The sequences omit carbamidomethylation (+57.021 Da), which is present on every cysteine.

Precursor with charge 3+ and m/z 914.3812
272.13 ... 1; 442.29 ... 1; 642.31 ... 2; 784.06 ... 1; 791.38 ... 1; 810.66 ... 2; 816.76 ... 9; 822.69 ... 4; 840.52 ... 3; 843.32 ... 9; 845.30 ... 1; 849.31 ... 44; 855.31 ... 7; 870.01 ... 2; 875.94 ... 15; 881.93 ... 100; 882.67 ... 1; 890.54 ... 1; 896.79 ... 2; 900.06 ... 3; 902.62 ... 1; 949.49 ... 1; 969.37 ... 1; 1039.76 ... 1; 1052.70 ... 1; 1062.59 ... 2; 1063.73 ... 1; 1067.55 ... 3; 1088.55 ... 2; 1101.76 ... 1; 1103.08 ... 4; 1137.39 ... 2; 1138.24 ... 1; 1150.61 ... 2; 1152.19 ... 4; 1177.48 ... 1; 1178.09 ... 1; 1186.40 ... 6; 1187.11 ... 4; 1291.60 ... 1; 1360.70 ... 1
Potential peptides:
1. ARVDHGAEIITQS(ph)PSRS(ph)S(ph)VAS(ph)PR: 45%
2. ARVDHGAEIITQS(ph)PS(ph)RS(ph)SVAS(ph)PR: 20%
3. ARVDHGAEIITQS(ph)PS(ph)RSS(ph)VAS(ph)PR: 20%
4. other: 15%
The doubt is over which residue is modified.
From protein: Microtubule-associated protein 2 (Map2, P20357)
Position in protein: 1771-1793
Observed mass: 2740.122 Da
Peak annotations (first sequence):
840.52 y13++
845.30 y7-H3PO4+
881.93 parent-H3PO4+++
900.06 b16++
1067.55 b19-H3PO4++
1103.08 b20-H3PO4++
1150.61 y19++
1152.19 b20++
1360.70 b13-H3PO4+

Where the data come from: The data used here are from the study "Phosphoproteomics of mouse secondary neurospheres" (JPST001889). Sample species: Mus musculus. The sample: material: secondary neurospheres (neural stem cells). The digestion used trypsin. Run on LTQ Orbitrap. Fragment masses are of low resolution, good to about 0.5 m/z.